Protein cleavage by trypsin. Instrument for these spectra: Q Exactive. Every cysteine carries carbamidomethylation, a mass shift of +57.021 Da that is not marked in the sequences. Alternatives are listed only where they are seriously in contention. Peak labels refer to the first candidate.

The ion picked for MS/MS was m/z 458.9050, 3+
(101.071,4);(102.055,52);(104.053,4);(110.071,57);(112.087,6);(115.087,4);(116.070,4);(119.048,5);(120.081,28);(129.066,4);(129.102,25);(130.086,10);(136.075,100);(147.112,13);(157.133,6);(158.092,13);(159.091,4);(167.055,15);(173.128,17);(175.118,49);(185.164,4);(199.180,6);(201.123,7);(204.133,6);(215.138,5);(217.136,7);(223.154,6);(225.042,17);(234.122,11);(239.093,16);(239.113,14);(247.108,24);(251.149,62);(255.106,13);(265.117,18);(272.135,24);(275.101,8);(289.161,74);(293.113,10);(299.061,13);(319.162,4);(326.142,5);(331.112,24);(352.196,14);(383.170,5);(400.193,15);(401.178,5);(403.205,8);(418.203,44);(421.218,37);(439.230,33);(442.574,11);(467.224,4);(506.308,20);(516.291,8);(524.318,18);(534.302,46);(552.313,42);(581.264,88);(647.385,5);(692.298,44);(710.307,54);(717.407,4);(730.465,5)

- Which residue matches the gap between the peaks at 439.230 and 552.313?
  The difference is 113.083, which corresponds to leucine or isoleucine (L/I), residue mass 113.084.

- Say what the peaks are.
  {"175.12": "y1+", "289.16": "y2+", "418.20": "y3+", "581.26": "y4+", "710.31": "y5+", "251.15": "b2+", "352.20": "b3+", "439.23": "b4+", "552.31": "b5+", "158.09": "y1-NH3+", "272.14": "y2-NH3+", "400.19": "y3-H2O+", "401.18": "y3-NH3+", "692.30": "y5-H2O+", "421.22": "b4-H2O+", "534.30": "b5-H2O+", "647.39": "b6-H2O+", "223.15": "a2+", "524.32": "a5+", "173.13": "int(SL-CO)", "201.12": "int(SL)", "239.11": "int(HT)", "265.12": "int(EY-CO)", "275.10": "int(EY-H2O)", "293.11": "int(EY)", "326.14": "int(HTS)", "102.06": "imm. E", "110.07": "imm. H", "112.09": "imm. R-NH3", "136.08": "imm. Y"}

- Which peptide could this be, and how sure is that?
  {"IHTSLIEYENR": "near certain"}

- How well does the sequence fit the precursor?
  The computed m/z is 458.9053; the error is therefore -0.6 ppm.

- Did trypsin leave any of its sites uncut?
  Zero missed sites.